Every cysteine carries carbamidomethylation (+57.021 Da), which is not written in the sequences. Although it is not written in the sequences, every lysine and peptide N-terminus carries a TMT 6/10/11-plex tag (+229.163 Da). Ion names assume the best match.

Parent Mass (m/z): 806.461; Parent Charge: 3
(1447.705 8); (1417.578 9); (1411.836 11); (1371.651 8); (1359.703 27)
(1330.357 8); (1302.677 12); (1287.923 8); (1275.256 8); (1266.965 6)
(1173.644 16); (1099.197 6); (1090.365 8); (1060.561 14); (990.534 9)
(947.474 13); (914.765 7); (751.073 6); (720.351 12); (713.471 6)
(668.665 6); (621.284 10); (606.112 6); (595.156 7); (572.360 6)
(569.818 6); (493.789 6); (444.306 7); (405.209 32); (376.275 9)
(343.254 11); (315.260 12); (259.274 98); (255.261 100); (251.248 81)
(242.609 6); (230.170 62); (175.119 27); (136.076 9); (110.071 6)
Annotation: y1 = 175.119, y3 = 405.209, y5 = 621.284, y6 = 720.351, y8 = 947.474, y9 = 1060.561, y10 = 1173.644, y11 = 1302.677, y12 = 1359.703, b1 = 343.254, b2 = 444.306, b3 = 572.360, a1 = 315.260, cleaved tag = 230.170
Sequence: LTQEKGELIVQVTDTER (near certain, 99%)
PTMs: only the fixed ones | Formula: C99[13C]8H183N25[15N]2O35 | Calculated monoisotopic mass: 2416.3579 Da | Matched intensity: 37% | Backbone bonds with an ion: 12 of 16 | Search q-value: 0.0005 | Protein: Rootletin (MGAL_10B030738, A0A8B6DTX0) | Location: 913-929 | Taxon: Mytilus galloprovincialis

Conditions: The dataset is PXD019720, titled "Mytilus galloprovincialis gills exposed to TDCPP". The sample under study is from Mytilus galloprovincialis. Sample details: run type: fraction series; material: gills; mixed conditions: control, solvent control (acetone) and TDCPP 10 µg/L at 7 and 28 days; extract: high pH reversed-phase peptide fraction; fraction: fraction 5. The proteins were cleaved with trypsin. The spectra were recorded on LTQ Orbitrap Elite.